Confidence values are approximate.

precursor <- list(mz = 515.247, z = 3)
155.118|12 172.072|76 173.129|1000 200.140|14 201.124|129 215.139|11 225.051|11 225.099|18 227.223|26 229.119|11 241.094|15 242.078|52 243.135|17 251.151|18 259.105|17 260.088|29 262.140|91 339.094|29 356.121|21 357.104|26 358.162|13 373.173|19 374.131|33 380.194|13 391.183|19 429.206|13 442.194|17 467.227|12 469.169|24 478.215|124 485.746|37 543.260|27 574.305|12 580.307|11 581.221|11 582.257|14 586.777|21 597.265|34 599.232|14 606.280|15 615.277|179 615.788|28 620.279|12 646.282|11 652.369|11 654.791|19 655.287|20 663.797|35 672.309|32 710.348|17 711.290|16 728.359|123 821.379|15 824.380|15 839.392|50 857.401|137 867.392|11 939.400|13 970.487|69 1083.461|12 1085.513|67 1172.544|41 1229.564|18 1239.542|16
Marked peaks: y2 +DK 262.140, y3 +E 391.183, y4 +S 478.215, y5 +H 615.277, y6 +L 728.359, y7 +E 857.401, y7^2 429.206, y8 +L 970.487, y8^2 485.746, y9 +D 1085.513, y9^2 543.260, y10 +S 1172.544, y10^2 586.777, y11 +G 1229.564, y12^2 +N 672.309, b2 +SI 201.124, y3-H2O 373.173, y5-H2O 597.265, y6-H2O 710.348, y7-H2O 839.392, y11-H2O^2 606.280, y12-NH3^2 663.797, b5-NH3 442.194, a2 173.129, internal-NG 172.072, internal-LE-CO 215.139, internal-HS 225.099, internal-DL 229.119, internal-NGS-H2O 241.094, internal-GSD-H2O 242.078, internal-LE 243.135, internal-LH 251.151, internal-NGS 259.105, internal-GSD 260.088, internal-DLE 358.162, internal-NGSD 374.131, internal-ELH 380.194, internal-ELHS 467.227, internal-HSED 469.169
Proposed sequence: SINGSDLELHSEDK
Confidence: confident, 99%
Mods: none; Molecular formula: C63H102N18O27; Cleavages seen: 11 of 13; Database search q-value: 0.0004; Order not shown by the fragments: S1-I2, D13-K14

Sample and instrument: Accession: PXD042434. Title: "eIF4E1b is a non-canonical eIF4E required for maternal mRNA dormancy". Species of origin: Danio rerio. The digesting enzyme was trypsin. How were the ions fragmented? By HCD.